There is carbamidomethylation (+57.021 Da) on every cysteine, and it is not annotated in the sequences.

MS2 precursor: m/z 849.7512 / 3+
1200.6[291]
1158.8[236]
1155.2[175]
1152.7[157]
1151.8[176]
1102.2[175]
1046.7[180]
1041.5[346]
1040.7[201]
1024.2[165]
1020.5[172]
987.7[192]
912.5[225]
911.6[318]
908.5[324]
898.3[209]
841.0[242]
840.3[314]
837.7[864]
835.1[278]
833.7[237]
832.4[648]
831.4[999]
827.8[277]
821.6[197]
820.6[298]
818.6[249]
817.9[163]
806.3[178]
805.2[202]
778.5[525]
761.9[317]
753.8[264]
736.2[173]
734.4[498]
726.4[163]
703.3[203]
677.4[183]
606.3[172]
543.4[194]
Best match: DGVNNLLWETPSTLVSSGADACIK
Probability: 0.90
Theoretical neutral mass: 2546.2323 Da | Matched intensity: 27% | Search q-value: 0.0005 | From protein: Actin-interacting protein 1 (AIP1, P46680) | Location: 585-608 | Organism: Saccharomyces cerevisiae | Observed mass: 2546.232 Da | Order not fixed by the main ion series: D1-L7, P11-V15, D20-K24
Fragment matches: 606.3 (y5), 677.4 (y6), 734.4 (y7), 908.5 (y9), 703.3 (y14++), 818.6 (y16++), 911.6 (y17++), 726.4 (b7), 1041.5 (b9), 820.6 (b15++), 761.9 (b14-H2O++)

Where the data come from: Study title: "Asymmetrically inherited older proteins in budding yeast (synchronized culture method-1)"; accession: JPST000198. The sample is from Saccharomyces cerevisiae. Alpha-factor G1 arrest, one synchronized cycle with stable isotope amino acid pulse labelling of new proteins, separation of mother and daughter cells, protein fractionation into up to 24 fractions, LC-MS/MS on LTQ Orbitrap. Conditions of this sample: material: daughter cells; treatment: alpha-factor synchronization; time: one cell cycle after G1 release; fraction: fraction 1. The digesting enzyme was trypsin. Instrument of acquisition: LTQ Orbitrap. The fragment scans are low resolution (about ±0.5 m/z).